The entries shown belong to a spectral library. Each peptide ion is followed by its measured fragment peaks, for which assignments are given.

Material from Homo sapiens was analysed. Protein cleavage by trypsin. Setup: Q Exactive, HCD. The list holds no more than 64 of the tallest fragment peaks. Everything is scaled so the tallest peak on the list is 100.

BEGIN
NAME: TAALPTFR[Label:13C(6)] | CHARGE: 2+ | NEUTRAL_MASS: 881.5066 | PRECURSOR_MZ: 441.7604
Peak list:
101.0716;15|104.0535;3
119.0821;9|120.0814;7 imm. F
129.1029;4|130.0866;3
136.0755;4|137.1168;2
142.1230;6|145.0975;85 a2
145.1095;2|147.1138;3
152.1076;4|155.1275;4
157.1340;7 internal AL-CO|164.1128;4 y1-NH3
169.1344;3|171.1136;3 internal PT-CO
173.0925;87 b2|173.1161;2
173.1274;9|181.1396;18 y1
185.1290;3 internal AL|185.1654;4
187.1449;14|197.1293;6
199.1081;9 internal PT|201.1242;3
202.0827;6|211.1449;3 internal LP
213.1602;3|215.1399;6
226.1195;4 b3-H2O|244.1299;57 b3
263.6574;12 y4^2|267.1707;2
268.2117;5|301.1505;6
311.1819;3 y2-NH3|328.1671;2
328.2072;3 y2|329.2160;4
370.2199;3|412.2306;2 y3-NH3
429.2551;3 y3|465.2650;3
482.2815;4|508.2952;8 y4-H2O
509.2842;15 y4-NH3|513.3399;4
525.3044;4|526.3093;100 y4
566.3978;3|567.3990;5
568.3552;5|622.4619;11
639.3947;21 y5|640.3898;5
667.4191;10|669.3807;3
710.4297;66 y6|753.3663;3
768.4744;8|781.4579;8
END
Estimated confidence: high

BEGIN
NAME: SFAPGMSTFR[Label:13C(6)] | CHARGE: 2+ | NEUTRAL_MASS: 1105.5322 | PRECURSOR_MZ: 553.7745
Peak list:
104.0526;9 imm. M|110.0718;31
114.6757;8|119.1488;8
120.0811;80 imm. F|132.3374;8
136.0758;24|137.1046;9
137.1166;21|141.1024;13 internal AP-CO
155.0813;24 internal PG|155.1277;13
155.9181;7|157.1337;31
167.0194;12|169.0972;11 internal AP
169.1346;11|181.1389;17 y1
183.1490;17|200.1404;12
206.1064;9|207.1129;100 a2
211.1437;10|227.1755;13
235.1075;76 b2|267.1510;14
280.4670;9|284.6805;8
306.1435;9 b3|346.7303;8
355.0701;11|365.2174;12
366.4452;9|401.2067;63 y7^2
448.2776;11|496.8007;34
516.2837;18 y4|545.7740;11
628.3905;38|635.8389;11
647.3287;10 y5|704.3478;40 y6
767.4026;28|801.4023;72 y7
872.4285;27 y8|880.4824;25
895.5468;44|897.5389;14
921.4085;12|937.0726;10
END
Estimated confidence: high

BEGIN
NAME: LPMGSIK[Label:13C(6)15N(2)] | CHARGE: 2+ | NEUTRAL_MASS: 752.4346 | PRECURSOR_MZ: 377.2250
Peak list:
101.0039;2|104.0536;9 imm. M
110.0717;2|115.0873;1
120.0815;1|126.0552;2
129.0532;2|129.1028;4
136.0763;6|137.1040;13
137.1169;17 y1-H2O|147.1130;3
149.0239;1|153.1027;11
155.1274;18 y1|160.0796;3
173.1287;4 internal SI-CO|181.1392;1
183.1496;10 a2|199.1810;1
201.1064;17 internal PM-CO|201.1238;2 internal SI
205.1011;2|211.1442;7 b2
226.1558;2|229.1010;9 internal PM
240.1343;1|244.1662;8
249.1614;2|258.0919;3 internal MGS-H2O
268.2117;5 y2|276.1022;7 internal MGS
280.9118;3|286.1231;7 internal PMG
298.9223;4|320.1816;3
320.6832;100 y6^2|320.7242;1
328.1324;1|343.1807;2
345.1604;2|355.1443;11
355.2430;5 y3|361.1914;3
365.2632;1|371.1758;3
373.1546;16 internal PMGS|394.2574;5 y4-H2O
412.2134;2|412.2660;32 y4
440.2346;2|458.2430;6 a5
468.2290;7 b5-H2O|478.3092;5
486.2368;6 b5|504.2497;3
525.2993;2 y5-H2O|542.3027;2
543.3066;56 y5|553.2925;2
621.3608;2|622.3516;7 y6-H2O
640.3591;58 y6|748.5122;1
END
Estimated confidence: high

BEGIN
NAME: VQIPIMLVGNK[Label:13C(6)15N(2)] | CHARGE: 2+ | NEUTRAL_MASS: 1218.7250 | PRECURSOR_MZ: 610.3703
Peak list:
101.0713;2 imm. Q|110.0717;2
117.1026;17|120.0812;5
129.1022;2|136.0758;3
137.1164;3 y1-H2O|155.1275;2 y1
173.1286;2|183.1495;20 internal IP-CO
185.1655;3 internal LV-CO|194.0809;4
199.1807;5|200.1399;5 a2
201.1237;2|211.1081;19 b2-NH3
211.1440;15 internal IP|213.0872;2
213.1600;2 internal LV|214.1552;3 internal QI-CO
227.1756;3|228.1345;100 b2
233.1654;3|234.1447;2
242.1503;2 internal QI|245.1313;3 internal IM
251.1026;3|269.1701;2 y2
272.1711;3|278.1921;2
324.2279;2 internal IPI|326.1916;8 y3
341.2184;6 b3|342.1851;12 internal PIM
344.2009;2 internal MLV|355.0699;6
425.2611;8 y4|427.2762;3
440.2656;9 y8^2|450.2833;2
455.2691;14 internal IPIM|505.3040;2
526.3428;2|538.3453;6 y5
547.3351;3|554.3372;7 internal PIMLV
568.3575;2|617.3740;2
667.4226;2|669.3839;10 y6
712.4398;2|734.3893;2
782.4724;4 y7|861.5378;1
862.4969;3 y8-NH3|878.5227;2
879.5229;55 y8|897.4487;3
912.5517;2|959.5691;3
992.6093;13 y9|1009.6068;2
1010.5336;8|1123.6132;2
END
Estimated confidence: high

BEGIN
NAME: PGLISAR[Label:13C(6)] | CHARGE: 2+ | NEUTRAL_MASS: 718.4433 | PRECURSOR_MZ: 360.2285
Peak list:
101.0133;5|104.4336;5
110.0716;16|120.0812;82
120.1032;6|127.0870;15 a2
129.1030;9|136.0762;11
137.1037;7|137.1165;12
147.1129;6|155.0815;52 b2
155.1276;10|159.0929;9
164.1122;6 y1-NH3|171.1380;23
181.1397;21 y1|268.1675;12 b3
303.2241;7|331.2187;25
339.2099;15 y3|400.2299;12
416.3084;22|441.3988;6
444.3019;33|452.2928;44 y4
487.2618;16|563.3906;7
565.3760;23 y5|621.4155;24
622.3984;100 y6|623.4939;7
END
Estimated confidence: high